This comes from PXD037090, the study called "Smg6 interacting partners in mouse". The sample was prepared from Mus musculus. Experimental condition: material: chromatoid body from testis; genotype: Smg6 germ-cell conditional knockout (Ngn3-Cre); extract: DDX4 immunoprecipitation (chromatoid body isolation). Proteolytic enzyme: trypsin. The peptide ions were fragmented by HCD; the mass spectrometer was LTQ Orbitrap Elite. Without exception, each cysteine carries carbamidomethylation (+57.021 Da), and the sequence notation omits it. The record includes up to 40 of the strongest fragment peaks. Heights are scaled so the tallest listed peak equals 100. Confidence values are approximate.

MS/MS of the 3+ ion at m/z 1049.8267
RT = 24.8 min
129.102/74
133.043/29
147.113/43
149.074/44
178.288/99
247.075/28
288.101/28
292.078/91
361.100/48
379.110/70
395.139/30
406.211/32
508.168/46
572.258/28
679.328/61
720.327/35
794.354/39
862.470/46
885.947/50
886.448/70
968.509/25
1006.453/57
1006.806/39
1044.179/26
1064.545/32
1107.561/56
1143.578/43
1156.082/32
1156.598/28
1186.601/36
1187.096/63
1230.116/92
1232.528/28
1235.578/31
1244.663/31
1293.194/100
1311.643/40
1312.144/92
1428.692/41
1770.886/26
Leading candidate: MCSFYSSASKLDGVILRPEPDDLCCVK [0.90]
Formula: C134H215N35O44S4
Calculated mass: 3146.4545 Da
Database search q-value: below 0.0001
Observed mass: 3146.458 Da
Assignments:
y23++ 13C 1312.144
y22++ 1230.116
b2 292.078
y1-H2O 129.102
b3 379.110
y15++ 13C 886.448
y21++ 13C 1187.096
y5 679.328
y19++ 1107.561
y15++ 885.947
b3-H2O 361.100
b4-H2O 508.168
y1 147.113
y25++ 1428.692
y23++ 1311.643
y6 794.354
y21++ 1186.601
y3 406.211
int(CSF) 395.139
C(cam) immonium 133.043
y10 1232.528
y15 1770.886